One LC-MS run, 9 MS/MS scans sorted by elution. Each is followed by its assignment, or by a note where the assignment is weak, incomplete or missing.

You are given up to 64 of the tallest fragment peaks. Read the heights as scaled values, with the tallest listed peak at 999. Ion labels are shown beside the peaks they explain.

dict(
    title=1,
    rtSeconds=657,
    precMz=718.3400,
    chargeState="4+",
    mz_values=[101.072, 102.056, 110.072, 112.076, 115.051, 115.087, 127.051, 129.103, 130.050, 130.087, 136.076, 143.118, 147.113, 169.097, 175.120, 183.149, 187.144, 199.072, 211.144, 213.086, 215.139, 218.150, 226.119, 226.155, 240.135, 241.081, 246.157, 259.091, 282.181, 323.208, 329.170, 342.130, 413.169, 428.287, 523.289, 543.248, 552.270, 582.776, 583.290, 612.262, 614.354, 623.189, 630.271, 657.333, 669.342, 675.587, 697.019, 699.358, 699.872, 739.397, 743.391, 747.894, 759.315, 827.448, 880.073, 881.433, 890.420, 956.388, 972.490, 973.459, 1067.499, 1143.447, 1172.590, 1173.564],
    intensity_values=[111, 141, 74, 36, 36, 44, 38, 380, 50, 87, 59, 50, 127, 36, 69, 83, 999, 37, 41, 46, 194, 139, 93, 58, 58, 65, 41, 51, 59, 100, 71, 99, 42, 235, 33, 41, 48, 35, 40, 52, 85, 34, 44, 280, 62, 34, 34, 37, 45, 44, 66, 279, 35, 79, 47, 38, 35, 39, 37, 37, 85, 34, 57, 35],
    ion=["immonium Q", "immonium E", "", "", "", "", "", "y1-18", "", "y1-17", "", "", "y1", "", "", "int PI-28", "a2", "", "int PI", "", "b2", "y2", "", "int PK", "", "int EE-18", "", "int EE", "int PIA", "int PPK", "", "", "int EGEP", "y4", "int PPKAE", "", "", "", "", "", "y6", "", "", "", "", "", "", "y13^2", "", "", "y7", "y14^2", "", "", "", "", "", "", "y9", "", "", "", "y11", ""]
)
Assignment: TLEEN(+0.98)KEEEGSEPPKAETQEGEPIAK
Confidence: 75%
Competing matches: TLEENKEEEGSEPPKAETQEGEPIAK at M+1 (10%)

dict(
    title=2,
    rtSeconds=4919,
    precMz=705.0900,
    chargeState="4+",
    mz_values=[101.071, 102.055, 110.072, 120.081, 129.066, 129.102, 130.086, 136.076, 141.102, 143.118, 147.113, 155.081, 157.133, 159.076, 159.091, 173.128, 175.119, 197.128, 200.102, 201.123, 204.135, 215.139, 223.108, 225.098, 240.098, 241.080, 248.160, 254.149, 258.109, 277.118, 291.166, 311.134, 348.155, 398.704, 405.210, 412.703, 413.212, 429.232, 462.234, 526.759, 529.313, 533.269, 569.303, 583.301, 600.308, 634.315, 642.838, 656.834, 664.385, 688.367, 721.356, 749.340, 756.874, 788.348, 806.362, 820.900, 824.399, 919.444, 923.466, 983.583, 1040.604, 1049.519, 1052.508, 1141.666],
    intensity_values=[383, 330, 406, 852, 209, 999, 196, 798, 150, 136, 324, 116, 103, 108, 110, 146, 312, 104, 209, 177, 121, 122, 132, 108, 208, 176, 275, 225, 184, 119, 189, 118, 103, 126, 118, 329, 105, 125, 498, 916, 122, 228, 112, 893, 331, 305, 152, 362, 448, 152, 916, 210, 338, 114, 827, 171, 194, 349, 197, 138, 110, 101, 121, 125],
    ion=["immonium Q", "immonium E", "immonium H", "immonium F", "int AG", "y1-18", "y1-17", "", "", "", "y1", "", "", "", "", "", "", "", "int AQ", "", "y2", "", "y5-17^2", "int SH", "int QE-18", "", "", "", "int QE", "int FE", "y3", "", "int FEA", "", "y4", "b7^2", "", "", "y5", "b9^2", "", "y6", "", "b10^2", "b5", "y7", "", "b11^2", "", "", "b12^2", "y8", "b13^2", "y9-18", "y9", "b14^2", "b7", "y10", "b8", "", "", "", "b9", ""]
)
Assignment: TRQVDSHVELFEAQQELGDTAGNSGK at M+1
Confidence: 65%
Competing matches: TRQVDSHVELFEAQQ(+0.98)ELGDTAGNSGK (20%)

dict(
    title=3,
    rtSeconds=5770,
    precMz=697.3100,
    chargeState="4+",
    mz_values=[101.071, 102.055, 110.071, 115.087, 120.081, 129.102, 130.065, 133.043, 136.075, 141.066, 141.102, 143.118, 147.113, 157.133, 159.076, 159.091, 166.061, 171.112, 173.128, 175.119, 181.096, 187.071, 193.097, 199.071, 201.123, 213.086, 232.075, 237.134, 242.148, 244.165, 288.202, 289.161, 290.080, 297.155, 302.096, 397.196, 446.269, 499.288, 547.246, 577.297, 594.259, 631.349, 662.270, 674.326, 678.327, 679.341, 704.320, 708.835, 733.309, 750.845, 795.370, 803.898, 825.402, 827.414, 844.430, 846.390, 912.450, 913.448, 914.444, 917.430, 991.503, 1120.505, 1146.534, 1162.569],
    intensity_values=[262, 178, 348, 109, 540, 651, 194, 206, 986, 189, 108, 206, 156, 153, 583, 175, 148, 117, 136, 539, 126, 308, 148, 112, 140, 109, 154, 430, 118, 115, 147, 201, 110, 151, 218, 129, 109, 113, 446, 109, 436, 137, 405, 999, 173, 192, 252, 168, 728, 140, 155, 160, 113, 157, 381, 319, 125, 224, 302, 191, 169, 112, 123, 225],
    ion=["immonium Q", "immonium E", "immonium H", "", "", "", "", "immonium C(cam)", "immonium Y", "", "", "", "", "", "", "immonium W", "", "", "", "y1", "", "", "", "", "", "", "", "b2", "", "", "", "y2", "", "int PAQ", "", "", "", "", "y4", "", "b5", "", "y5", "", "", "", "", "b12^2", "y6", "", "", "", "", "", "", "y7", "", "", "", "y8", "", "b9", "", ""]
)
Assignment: VHNQDPKDWPAQYC(+57.02)EALADEENR at M+1
Confidence: 85%
Competing matches: VHNQDPKDWPAQ(+0.98)YC(+57.02)EALADEENR (5%)
Chemical formula: C118H173N35O42S

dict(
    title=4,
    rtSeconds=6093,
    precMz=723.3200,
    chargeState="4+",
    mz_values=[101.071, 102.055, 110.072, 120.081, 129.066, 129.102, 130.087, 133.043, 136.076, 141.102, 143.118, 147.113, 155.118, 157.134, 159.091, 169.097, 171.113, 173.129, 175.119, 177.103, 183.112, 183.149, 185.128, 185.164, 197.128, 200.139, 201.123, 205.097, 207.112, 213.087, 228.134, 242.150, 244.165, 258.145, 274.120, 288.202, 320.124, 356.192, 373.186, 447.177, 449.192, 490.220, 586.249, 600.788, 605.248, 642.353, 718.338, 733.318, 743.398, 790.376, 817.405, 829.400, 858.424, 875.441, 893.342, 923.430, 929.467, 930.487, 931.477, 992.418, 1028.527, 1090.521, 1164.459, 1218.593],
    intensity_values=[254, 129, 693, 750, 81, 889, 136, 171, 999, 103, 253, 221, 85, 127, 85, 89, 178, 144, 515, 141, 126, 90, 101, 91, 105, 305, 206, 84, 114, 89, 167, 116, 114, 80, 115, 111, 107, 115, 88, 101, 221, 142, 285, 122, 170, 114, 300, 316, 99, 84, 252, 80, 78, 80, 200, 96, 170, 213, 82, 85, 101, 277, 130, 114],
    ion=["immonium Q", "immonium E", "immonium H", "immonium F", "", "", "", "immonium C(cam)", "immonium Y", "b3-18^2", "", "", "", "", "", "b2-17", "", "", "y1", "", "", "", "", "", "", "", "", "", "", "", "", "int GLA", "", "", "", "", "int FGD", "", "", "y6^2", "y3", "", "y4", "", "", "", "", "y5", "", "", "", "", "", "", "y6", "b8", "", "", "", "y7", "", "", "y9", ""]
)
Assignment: KGLAYC(+57.02)ETHYN(+0.98)QLFGDVC(+57.02)FHC(+57.02)NR
Confidence: 45%
Competing matches: KGLAYC(+57.02)ETHYNQ(+0.98)LFGDVC(+57.02)FHC(+57.02)NR (30%); KGLAYC(+57.02)ETHYNQLFGDVC(+57.02)FHC(+57.02)NR at M+1 (15%)

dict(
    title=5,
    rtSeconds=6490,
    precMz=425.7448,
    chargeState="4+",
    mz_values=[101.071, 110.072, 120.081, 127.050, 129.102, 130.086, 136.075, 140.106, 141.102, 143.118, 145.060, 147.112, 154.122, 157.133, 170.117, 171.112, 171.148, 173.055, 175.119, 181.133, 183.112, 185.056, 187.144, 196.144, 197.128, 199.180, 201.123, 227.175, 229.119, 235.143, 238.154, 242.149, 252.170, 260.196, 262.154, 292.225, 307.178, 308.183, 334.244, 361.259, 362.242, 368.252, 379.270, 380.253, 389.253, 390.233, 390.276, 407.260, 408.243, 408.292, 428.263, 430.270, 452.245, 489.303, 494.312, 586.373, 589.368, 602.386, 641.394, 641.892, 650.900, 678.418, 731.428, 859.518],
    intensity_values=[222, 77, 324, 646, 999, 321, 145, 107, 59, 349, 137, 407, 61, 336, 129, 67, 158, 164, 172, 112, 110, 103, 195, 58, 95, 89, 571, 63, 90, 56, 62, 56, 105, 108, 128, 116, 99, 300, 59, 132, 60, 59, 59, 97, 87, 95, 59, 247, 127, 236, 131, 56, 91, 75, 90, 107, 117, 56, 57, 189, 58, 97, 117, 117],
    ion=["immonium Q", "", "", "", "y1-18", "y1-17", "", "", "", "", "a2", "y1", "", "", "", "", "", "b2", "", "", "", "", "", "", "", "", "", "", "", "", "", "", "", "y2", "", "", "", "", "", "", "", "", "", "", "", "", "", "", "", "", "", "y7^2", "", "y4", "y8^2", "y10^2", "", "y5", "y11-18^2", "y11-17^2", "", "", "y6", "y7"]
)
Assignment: GDDLQAIKKELTQIK
Confidence: 99%
Competing matches: -
Chemical formula: C74H130N20O25

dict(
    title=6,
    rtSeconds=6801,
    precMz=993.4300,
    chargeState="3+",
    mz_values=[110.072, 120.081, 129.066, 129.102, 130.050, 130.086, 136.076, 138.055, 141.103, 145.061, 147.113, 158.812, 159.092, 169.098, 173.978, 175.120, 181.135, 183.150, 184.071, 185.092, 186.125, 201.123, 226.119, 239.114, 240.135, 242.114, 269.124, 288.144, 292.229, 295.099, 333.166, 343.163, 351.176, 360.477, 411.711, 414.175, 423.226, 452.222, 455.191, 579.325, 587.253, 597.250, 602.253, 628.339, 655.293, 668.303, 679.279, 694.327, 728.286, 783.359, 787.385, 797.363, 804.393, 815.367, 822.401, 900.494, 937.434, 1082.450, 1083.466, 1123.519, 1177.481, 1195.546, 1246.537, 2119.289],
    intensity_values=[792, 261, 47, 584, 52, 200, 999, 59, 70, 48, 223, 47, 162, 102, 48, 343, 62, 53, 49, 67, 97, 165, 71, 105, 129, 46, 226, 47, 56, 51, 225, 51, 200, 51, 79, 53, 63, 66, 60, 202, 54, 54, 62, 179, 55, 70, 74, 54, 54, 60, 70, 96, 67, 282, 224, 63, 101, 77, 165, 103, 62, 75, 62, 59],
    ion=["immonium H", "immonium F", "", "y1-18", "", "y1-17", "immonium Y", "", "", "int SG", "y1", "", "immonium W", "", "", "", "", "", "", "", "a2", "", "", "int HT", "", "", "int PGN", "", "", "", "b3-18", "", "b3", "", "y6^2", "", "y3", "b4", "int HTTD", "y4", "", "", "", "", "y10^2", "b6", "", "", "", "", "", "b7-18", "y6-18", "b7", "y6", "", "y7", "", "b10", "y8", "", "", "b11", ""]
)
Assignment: NVHTTDFPGNYSGYDDAWDQDRFEK at M+1
Confidence: 85%
Competing matches: -
Chemical formula: C131H177N35O46

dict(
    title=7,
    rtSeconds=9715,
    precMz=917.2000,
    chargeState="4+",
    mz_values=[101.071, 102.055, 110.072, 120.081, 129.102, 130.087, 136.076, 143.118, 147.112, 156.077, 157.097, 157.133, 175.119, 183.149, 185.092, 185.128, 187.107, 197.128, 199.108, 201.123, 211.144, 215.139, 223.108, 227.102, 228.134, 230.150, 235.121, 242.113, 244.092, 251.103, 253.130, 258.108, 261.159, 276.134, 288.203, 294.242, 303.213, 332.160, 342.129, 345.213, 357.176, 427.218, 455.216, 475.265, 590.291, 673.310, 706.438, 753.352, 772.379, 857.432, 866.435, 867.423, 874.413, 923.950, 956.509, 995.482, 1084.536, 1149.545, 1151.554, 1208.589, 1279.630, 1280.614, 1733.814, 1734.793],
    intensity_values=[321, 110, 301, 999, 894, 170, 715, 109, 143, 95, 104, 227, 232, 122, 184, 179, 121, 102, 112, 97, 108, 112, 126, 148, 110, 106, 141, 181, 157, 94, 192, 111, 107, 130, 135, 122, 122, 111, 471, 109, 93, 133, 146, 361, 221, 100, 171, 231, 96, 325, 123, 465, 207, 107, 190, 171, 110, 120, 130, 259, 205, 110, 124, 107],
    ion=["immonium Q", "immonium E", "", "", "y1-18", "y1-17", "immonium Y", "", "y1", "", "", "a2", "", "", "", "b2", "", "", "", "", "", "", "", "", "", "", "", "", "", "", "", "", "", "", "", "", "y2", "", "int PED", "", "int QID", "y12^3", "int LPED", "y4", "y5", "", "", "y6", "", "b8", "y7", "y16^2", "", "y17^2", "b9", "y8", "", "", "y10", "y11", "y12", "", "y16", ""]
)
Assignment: IATKNDVDVQIDQESYLPEDIAGGVEIYN(+0.98)GDRK
Confidence: 90%
Competing matches: -
Chemical formula: C158H249N41O59

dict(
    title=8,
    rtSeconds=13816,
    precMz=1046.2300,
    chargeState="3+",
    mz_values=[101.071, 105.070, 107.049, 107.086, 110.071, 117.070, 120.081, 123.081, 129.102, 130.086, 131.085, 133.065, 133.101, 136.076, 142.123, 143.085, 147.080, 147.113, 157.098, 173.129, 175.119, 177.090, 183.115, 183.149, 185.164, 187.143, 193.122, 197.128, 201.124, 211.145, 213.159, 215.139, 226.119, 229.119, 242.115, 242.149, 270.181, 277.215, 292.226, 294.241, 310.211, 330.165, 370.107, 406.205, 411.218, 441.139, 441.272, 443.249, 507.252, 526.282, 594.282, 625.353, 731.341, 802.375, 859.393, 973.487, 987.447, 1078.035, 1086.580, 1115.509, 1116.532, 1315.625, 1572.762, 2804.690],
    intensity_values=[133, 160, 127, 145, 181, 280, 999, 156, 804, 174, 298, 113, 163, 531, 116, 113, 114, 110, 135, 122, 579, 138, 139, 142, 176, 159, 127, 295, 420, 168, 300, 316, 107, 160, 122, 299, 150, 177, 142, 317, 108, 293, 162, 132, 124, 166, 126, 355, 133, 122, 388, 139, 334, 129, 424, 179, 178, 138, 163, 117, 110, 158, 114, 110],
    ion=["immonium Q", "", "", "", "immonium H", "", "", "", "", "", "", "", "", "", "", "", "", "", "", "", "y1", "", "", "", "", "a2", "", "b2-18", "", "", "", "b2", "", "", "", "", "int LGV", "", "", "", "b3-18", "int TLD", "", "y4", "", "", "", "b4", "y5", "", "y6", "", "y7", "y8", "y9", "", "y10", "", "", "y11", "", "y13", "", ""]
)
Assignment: LTLDLTVLLGVLQGQQQSLQQGAHSTGSSR at M+1
Confidence: 45%
Competing matches: LTLDLTVLLGVLQ(+0.98)GQQQSLQQGAHSTGSSR (10%); LTLDLTVLLGVLQGQQQ(+0.98)SLQQGAHSTGSSR (10%); LTLDLTVLLGVLQGQ(+0.98)QQSLQQGAHSTGSSR (10%)

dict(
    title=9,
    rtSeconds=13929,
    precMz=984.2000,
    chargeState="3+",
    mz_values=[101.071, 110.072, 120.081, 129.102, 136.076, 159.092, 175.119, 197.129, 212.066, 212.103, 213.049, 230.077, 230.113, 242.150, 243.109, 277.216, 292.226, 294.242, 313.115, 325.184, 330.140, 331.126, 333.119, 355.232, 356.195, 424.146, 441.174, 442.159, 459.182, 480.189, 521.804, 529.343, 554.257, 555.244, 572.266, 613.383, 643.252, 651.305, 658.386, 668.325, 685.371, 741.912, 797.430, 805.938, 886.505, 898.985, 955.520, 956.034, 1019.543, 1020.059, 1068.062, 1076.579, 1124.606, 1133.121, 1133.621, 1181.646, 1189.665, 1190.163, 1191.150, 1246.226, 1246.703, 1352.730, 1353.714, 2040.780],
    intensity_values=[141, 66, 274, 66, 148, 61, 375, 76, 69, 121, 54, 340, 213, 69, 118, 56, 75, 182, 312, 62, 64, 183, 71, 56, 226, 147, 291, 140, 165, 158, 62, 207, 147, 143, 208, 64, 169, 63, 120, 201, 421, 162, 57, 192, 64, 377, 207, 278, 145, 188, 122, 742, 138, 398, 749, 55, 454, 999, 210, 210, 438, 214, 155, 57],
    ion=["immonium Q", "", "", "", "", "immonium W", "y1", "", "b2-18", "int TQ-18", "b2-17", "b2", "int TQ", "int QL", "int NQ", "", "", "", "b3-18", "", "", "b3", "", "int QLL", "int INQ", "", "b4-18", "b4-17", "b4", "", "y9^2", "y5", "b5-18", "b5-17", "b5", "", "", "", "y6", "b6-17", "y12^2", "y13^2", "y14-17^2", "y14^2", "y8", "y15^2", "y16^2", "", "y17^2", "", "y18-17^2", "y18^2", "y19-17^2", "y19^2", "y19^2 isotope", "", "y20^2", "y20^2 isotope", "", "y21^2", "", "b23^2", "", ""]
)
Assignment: DNTQLLINQLWQLPTERVEEAIVAR at M+1
Confidence: 90%
Competing matches: -
Chemical formula: C130H213N37O41

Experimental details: Sampled organism(s): Homo sapiens. Sample conditions: material: peripheral blood mononuclear cells; treatment: inflammatory stimulation; extract: nuclear proteins; method: Q Exactive LC-MS/MS. The digesting enzyme was trypsin. Frag. method: HCD.